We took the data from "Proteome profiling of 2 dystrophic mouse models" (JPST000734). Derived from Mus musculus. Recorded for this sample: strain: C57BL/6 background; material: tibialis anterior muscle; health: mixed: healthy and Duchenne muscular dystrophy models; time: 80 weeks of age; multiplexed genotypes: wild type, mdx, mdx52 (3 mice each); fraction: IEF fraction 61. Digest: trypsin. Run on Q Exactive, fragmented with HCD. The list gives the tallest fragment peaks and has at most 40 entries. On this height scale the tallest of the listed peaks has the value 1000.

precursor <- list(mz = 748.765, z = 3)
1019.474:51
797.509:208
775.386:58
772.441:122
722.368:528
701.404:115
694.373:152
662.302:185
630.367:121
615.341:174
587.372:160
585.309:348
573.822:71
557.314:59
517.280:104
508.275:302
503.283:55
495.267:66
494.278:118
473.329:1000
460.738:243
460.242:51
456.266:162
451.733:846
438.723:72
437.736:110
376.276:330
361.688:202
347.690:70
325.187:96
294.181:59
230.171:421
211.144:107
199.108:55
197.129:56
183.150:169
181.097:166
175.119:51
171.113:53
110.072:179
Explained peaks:
| m/z | ion |
|---|---|
| 473.329 | y2 |
| 451.733 | b6-H2O++ |
| 722.368 | b4 |
| 230.171 | tag ion |
| 585.309 | b3 |
| 376.276 | y1 |
| 508.275 | b7-H2O++ |
| 460.738 | b6++ |
| 797.509 | y5 |
| 361.688 | b4++ |
| 110.072 | Imm-H |
| 615.341 | b9-H2O++ |
| 183.150 | internal-PL-CO |
| 181.097 | internal-PT-H2O |
| 456.266 | b2 |
| 587.372 | y3 |
| 694.373 | a4 |
| 211.144 | internal-PL |
| 517.280 | b7++ |
| 325.187 | internal-PLN |
| 573.822 | b8++ |
| 557.314 | a3 |
| 199.108 | internal-PT |
| 171.113 | internal-PT-CO |
Putative peptide: [TMT6plex]-PEEHPTLLTEAPLNPK[TMT6plex] - secure
Modified residues: a TMT 6/10/11-plex tag on the N-terminus and a TMT 6/10/11-plex tag on K16 | Share of listed intensity explained: 82% | Backbone bonds with an ion: 10 of 15 | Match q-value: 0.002 | Observed mass: 2243.273 Da | Residues whose order the peaks leave open: P1-E2, P5-T6, T9-A11, P12-L13